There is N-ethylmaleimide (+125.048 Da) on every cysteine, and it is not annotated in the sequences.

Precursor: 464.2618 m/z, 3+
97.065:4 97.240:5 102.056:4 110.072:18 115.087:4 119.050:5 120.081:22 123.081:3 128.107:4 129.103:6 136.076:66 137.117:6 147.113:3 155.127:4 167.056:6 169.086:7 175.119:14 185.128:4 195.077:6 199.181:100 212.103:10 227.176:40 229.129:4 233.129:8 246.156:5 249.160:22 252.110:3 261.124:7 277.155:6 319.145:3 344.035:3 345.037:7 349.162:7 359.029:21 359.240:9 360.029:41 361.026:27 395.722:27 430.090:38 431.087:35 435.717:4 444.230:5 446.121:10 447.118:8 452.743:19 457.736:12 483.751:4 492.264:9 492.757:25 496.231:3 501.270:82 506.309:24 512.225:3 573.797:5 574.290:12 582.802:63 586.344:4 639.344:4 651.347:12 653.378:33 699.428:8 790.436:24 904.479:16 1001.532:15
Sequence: LLYPNHFFLAR [0.99]
Chemical formula: C69H99N17O14 | Calculated monoisotopic mass: 1389.7557 Da | Mass error: +5.6 ppm | Explained intensity: 69% | From protein: protein-serine/threonine phosphatase (PpD3, Q9VH81) | Protein positions: 313-323 | Protein's organism: Drosophila melanogaster | Neutral mass: 1389.764 Da
Fragment ions:
110.072,immonium H
120.081,immonium F
136.076,immonium Y
175.119,y1
185.128,LA internal
199.181,a2
212.103,PN internal
227.176,b2
229.129,y2-NH3
233.129,YP-CO internal
246.156,y2
249.160,LY-CO internal
252.110,NH internal
261.124,YP internal
277.155,LY internal
349.162,PNH internal
359.240,y3
395.722,y6(2+)
444.230,y7-NH3(2+)
452.743,y7(2+)
492.757,y8-NH3(2+)
496.231,PNHF internal
501.270,y8(2+)
506.309,y4
512.225,YPNH internal
574.290,y9-NH3(2+)
582.802,y9(2+)
639.344,y10(2+)
653.378,y5
790.436,y6
904.479,y7
1001.532,y8

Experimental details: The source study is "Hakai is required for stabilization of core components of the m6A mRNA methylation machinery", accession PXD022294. Organism(s): Drosophila melanogaster. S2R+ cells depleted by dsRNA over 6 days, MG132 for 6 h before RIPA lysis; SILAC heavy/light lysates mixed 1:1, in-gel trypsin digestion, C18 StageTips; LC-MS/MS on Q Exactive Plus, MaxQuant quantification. Sample conditions: strain: S2R+; material: cells; silac mix: Hakai knockdown (heavy) vs lacZ control knockdown (light), forward. Digest: trypsin. Fragmentation was carried out by HCD, with Q Exactive Plus as the instrument.